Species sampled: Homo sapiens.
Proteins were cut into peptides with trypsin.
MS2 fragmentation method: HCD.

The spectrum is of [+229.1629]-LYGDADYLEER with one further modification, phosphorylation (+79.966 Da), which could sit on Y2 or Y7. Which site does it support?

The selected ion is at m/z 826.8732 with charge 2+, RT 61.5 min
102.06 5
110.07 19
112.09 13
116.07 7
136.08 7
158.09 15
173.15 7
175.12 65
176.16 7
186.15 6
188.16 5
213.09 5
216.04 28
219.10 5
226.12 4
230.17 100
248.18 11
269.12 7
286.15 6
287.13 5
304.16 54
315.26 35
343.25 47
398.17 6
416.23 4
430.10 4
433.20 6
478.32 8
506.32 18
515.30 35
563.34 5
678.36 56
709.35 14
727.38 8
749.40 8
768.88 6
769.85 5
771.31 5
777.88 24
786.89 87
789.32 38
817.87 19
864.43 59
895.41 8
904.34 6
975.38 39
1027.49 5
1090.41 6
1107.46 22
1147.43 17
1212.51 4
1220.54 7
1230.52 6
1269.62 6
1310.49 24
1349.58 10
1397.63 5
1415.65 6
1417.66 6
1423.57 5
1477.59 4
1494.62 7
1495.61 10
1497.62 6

The residue carrying it is Y7: [+229.1629]-LYGDADY[+79.9663]LEER. Looking at b_4+ at 678.36, b_6+ at 864.43 and y_7+ at 975.38, the match is with Y7, not with Y2.

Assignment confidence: secure
What each peak is:
imm. E: 102.06
imm. R-NH3: 112.09
imm. Y: 136.08
y_1-NH3+: 158.09
y_1+: 175.12
imm. Y(ph): 216.04
whole tag: 230.17
y_2-H2O+: 286.15
y_2-NH3+: 287.13
y_2+: 304.16
a_1+: 315.26
b_1+: 343.25
internal-ADY[+79.9663]: 430.10
y_3+: 433.20
a_2+: 478.32
b_2+: 506.32
b_3+: 563.34
b_4+: 678.36
b_5+: 749.40
y_5-H2O+: 771.31
p-H3PO4++: 777.88
y_5+: 789.32
p-H2O++: 817.87
b_6+: 864.43
y_6+: 904.34
y_7+: 975.38
y_8+: 1090.41
b_7+: 1107.46
y_9+: 1147.43
b_8+: 1220.54
y_10+: 1310.49
b_9+: 1349.58